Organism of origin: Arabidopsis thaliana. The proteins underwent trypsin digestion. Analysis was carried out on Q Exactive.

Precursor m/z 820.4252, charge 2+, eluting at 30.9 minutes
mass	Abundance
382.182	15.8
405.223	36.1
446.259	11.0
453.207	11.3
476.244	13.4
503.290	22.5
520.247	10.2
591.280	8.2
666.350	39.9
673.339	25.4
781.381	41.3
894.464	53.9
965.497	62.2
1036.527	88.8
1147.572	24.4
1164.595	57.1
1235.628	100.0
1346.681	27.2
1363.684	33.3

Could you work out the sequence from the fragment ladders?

Precursor record: m/z 820.4252 | charge 2+ | neutral mass 1638.836 Da.

y fragments, read from the C-terminus, starting with one water and one proton (19.018):
y ion 446.259: +427.241 = a gap, left open
y ion 503.290: +57.031 = G
y ion 666.350: +163.060 = Y
y ion 781.381: +115.031 = D
y ion 894.464: +113.083 = L/I
y ion 965.497: +71.033 = A
y ion 1036.527: +71.030 = A
y ion 1164.595: +128.068 = Q
y ion 1235.628: +71.033 = A
y ion 1363.684: +128.056 = Q
Last y -> MH+ (whole peptide): 276.16 = a gap (could be L/I + Y, in either order)

Reading, N- to C-terminus: {276.16}QAQAALDYG{427.241} (unresolved stretches are given as masses). L stands for leucine or isoleucine, which have the same mass.

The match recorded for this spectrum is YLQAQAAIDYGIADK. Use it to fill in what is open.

The gap of 276.16 is YL, calculated 276.147.
The gap of 427.241 is IADK, calculated 427.243.
Whole peptide: calculated 1638.825 Da, measured 1638.836.

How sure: firm, 99%
Fragment ions: {"y12": 1235.628, "y10": 1036.527, "y9": 965.497, "y11": 1164.595, "y8": 894.464, "y7": 781.381, "y6": 666.350, "y13": 1363.684, "y13-NH3": 1346.681, "y13-H2O++": 673.339, "y11-NH3": 1147.572, "y5": 503.290, "y7-H2O++": 382.182, "b4": 476.244, "y4": 446.259}